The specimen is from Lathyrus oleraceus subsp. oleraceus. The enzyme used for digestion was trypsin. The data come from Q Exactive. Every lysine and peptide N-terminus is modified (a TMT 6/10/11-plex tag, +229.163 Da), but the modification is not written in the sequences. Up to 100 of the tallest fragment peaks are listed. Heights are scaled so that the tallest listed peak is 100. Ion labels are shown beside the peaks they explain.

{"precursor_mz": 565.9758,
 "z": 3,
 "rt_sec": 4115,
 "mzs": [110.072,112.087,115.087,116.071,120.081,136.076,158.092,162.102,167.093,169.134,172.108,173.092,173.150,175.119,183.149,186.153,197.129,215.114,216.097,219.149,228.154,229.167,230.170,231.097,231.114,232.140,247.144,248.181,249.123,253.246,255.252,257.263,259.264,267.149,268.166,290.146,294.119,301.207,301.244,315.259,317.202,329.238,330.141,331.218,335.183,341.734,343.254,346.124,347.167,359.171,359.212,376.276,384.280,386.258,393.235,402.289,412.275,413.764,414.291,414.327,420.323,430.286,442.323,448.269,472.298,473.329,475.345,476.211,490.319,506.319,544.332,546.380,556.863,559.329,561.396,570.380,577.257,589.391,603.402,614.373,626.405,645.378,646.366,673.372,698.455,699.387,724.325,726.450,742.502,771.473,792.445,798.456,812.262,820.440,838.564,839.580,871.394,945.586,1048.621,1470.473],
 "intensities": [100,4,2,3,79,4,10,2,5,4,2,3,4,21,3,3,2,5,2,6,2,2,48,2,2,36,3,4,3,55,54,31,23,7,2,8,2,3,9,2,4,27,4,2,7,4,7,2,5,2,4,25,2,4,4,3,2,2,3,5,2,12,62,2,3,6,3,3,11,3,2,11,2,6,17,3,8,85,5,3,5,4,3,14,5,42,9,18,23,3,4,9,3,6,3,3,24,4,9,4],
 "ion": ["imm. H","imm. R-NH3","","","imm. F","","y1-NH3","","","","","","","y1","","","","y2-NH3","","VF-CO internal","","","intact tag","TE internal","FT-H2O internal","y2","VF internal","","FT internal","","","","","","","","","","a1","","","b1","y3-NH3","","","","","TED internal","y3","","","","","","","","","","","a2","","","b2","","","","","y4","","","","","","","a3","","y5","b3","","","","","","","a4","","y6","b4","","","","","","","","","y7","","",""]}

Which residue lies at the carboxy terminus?
Arginine, written R.

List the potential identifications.
VLFHVFFTEDGR
Chance of being right: 99%

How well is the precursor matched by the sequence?
The m/z calculates to 565.9734, so the error is +4.3 ppm.

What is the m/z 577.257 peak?
It is y5 at m/z 577.257: the last 5 residues (TEDGR), charge 1+.

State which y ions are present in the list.
y1, y2, y3, y4, y5, y6 and y7.